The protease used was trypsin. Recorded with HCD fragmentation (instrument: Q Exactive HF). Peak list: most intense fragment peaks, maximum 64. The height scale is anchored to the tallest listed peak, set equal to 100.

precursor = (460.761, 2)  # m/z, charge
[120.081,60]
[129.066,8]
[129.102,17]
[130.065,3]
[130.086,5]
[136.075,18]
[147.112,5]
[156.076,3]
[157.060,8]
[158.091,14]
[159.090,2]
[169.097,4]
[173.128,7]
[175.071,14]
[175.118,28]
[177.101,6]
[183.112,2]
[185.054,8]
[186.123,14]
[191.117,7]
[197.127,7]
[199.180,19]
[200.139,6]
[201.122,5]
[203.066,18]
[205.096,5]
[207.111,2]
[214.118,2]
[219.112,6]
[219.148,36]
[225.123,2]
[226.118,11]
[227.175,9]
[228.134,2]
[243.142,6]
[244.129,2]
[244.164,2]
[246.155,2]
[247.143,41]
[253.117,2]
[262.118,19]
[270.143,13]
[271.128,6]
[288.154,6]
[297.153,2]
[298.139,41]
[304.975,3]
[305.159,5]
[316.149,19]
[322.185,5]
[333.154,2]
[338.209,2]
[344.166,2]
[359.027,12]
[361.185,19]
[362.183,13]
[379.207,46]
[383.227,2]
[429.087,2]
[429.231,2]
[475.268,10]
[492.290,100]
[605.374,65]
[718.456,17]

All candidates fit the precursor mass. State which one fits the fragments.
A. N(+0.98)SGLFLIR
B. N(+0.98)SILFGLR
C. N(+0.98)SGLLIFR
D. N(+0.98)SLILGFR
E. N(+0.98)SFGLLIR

(D)
Matched ions (b and y): 3 for A, 7 for B, 4 for C, 9 for D and 3 for E.

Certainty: very strong, 99%
Peak assignments: 175.12 is y1, 322.19 is y2, 379.21 is y3, 492.29 is y4, 605.37 is y5, 718.46 is y6, 203.07 is b2, 316.15 is b3, 429.23 is b4, 158.09 is y1-NH3, 305.16 is y2-NH3, 362.18 is y3-NH3, 475.27 is y4-NH3, 185.05 is b2-H2O, 298.14 is b3-H2O, 175.07 is a2, 288.15 is a3, 173.13 is SL-CO internal, 177.10 is GF-CO internal, 183.11 is SL-H2O internal, 199.18 is LI-CO internal, 201.12 is SL internal, 205.10 is GF internal, 227.18 is LI internal, 120.08 is imm. F